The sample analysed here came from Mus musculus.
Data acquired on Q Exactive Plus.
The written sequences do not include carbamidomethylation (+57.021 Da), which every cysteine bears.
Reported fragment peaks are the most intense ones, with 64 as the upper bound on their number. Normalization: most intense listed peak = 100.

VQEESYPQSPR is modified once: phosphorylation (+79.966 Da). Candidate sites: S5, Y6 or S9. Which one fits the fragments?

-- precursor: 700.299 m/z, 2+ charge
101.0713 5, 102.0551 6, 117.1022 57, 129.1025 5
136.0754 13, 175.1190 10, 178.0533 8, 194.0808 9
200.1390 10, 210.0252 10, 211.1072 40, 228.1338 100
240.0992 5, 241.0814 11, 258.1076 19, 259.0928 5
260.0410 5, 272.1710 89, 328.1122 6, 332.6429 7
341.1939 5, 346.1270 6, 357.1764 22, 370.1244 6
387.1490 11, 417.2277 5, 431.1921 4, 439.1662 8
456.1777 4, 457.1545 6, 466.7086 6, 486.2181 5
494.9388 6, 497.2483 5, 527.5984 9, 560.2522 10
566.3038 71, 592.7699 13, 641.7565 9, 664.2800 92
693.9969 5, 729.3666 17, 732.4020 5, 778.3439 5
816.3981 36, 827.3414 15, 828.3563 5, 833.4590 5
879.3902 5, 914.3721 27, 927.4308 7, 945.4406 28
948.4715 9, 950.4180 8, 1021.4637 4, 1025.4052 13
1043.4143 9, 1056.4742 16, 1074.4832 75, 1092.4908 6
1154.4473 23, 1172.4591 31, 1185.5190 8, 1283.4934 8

The answer is S9, corresponding to VQEESYPQS[+79.9663]PR. Localization to S9 is in line with y(5) 2+ at 332.6429, y(3) at 439.1662 and y(5) at 664.2800; localization to Y6 is not. ion(s): y(3) at 439.1662, y(5) at 664.2800 and y(6) at 827.3414 | fits: S9 | does not fit: S5.

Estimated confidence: 99%
Fragment assignments:
imm Q 101.0713
imm E 102.0551
imm Y 136.0754
y(1) 175.1190
a(2) 200.1390
b(2)-NH3 211.1072
b(2) 228.1338
QE-H2O internal 240.0992
EE-H2O internal 241.0814
QE internal 258.1076
EE internal 259.0928
y(2) 272.1710
EES-H2O internal 328.1122
y(5) 2+ 332.6429
y(3)-H3PO4 341.1939
EES internal 346.1270
b(3) 357.1764
QEE internal 387.1490
y(3) 439.1662
b(4) 486.2181
y(5)-H3PO4 566.3038
y(10)-H2O 2+ 641.7565
y(5) 664.2800
y(6)-H3PO4 729.3666
y(7)-H3PO4 816.3981
y(6) 827.3414
y(6) isotope 828.3563
y(7) 914.3721
y(8)-H3PO4 945.4406
y(8)-H2O 1025.4052
y(8) 1043.4143
y(9)-H3PO4 1074.4832
y(9)-H2O 1154.4473
y(9) 1172.4591
y(10)-NH3 1283.4934